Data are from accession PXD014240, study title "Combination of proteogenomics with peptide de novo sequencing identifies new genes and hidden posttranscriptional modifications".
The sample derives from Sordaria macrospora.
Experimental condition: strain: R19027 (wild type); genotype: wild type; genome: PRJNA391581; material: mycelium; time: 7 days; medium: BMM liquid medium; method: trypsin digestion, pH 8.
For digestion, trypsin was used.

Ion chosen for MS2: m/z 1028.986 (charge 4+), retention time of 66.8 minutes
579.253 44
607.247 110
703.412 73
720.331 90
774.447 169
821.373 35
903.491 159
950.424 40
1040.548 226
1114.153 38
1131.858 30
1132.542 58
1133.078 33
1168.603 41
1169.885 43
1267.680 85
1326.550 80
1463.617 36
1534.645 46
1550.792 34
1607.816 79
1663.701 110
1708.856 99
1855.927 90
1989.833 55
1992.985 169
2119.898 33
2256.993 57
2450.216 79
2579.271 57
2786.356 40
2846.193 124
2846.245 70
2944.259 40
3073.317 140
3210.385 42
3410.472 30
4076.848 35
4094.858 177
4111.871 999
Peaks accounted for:
- y7, 703.412
- y8 +A, 774.447
- y9 +E, 903.491
- y10 +H, 1040.548
- y11 +Q, 1168.603
- y12 +V, 1267.680
- y15 +PAD, 1550.792
- y16 +G, 1607.816
- y17 +T, 1708.856
- y18 +F, 1855.927
- y19 +H, 1992.985
- y23, 2450.216
- y24 +E, 2579.271
- y31³⁺, 1131.858
- b5, 607.247
- b6 +L, 720.331
- b7 +T, 821.373
- b8 +E, 950.424
- b11 +FND, 1326.550
- b12 +H, 1463.617
- b13 +A, 1534.645
- b14 +E, 1663.701
- b25, 2846.245
- b28 +VQH, 3210.385
- b30 +EA, 3410.472
- b17-H2O, 1989.833
- a5, 579.253
First choice: [Gln->pyro-Glu]-QTEQHLTEFNDHAEWGTLHFTGPADVQHEAGTSGLLR 0.99
Mods: cyclisation to pyroglutamate on the N-terminus | Molecular formula: C180H262N52O60 | Monoisotopic mass: 4111.9049 Da | Share of listed intensity explained: 55% | Cleavages seen: 19 of 36 | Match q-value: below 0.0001 | Source protein: Glutaminase A (SMACR_02525, A0A8S8ZQD4) | Location: 201-237 | Observed mass: 4111.915 Da | Order not shown by the fragments: Q1-H5, F9-D11, W15-L18, P23-D25, G31-R37